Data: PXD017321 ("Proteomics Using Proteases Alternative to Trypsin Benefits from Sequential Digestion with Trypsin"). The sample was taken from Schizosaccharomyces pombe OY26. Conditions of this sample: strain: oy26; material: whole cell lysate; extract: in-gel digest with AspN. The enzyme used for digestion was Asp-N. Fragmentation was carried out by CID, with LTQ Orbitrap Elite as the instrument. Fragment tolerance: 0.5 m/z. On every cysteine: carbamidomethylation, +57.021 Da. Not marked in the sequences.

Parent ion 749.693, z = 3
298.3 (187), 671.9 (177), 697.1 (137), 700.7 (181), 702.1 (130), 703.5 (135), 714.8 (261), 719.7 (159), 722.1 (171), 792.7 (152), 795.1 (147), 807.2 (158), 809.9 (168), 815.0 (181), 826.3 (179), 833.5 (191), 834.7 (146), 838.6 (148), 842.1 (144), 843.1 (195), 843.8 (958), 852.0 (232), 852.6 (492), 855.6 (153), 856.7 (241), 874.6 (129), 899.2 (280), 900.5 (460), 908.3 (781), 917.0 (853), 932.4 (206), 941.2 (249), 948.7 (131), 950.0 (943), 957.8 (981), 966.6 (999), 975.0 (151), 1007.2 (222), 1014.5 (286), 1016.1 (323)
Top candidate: DTVVEPYNATLSMHQLVENS
Probability correct: 99%
Modified residues: none; Theoretical neutral mass: 2246.0525 Da; Share of listed intensity explained: 44%; Taxon: Schizosaccharomyces pombe
Annotated peaks: [(826.3, "y7"), (843.8, "b15^2+"), (852.6, "y15^2+"), (900.5, "b16^2+"), (917.0, "y16^2+"), (950.0, "b17^2+"), (966.6, "y17^2+"), (1014.5, "b18^2+"), (1016.1, "y18^2+")]